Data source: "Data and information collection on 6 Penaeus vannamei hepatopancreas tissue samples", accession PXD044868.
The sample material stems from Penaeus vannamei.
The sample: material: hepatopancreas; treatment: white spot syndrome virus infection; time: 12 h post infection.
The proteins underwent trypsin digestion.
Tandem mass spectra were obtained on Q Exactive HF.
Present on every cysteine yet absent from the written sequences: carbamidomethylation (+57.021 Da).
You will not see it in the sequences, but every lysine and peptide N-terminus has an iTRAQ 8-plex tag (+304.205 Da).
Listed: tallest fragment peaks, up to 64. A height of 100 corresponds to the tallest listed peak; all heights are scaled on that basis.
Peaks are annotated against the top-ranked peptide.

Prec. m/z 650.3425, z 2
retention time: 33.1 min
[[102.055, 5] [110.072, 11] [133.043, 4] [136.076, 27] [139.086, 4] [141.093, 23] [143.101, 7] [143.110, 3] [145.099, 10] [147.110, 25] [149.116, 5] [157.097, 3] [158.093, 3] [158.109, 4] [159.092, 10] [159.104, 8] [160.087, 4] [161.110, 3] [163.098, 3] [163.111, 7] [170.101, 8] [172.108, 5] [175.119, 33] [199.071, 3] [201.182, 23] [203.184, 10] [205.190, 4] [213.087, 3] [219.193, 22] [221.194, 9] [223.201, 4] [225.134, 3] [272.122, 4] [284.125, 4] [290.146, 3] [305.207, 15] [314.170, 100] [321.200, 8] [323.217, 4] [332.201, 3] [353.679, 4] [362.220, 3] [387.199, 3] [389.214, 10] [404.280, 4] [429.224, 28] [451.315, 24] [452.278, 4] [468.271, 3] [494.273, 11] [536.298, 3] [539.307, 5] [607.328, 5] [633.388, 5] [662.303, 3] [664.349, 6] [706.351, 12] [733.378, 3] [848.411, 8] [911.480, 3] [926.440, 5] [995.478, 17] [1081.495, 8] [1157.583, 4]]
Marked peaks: y1 +R 175.119 | y2 +D 290.146 | y3 +V 389.214 | y8 848.411 | b1 +F 452.278 | b6 911.480 | y1-NH3 158.093
Sequence: FSVSADVDR
Match confidence: 90%
PTMs: only the fixed ones
Formula: C49[13C]7H90N15[15N]O19
Backbone bonds with an ion: 4 of 8
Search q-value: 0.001
Precursor neutral mass: 1298.670 Da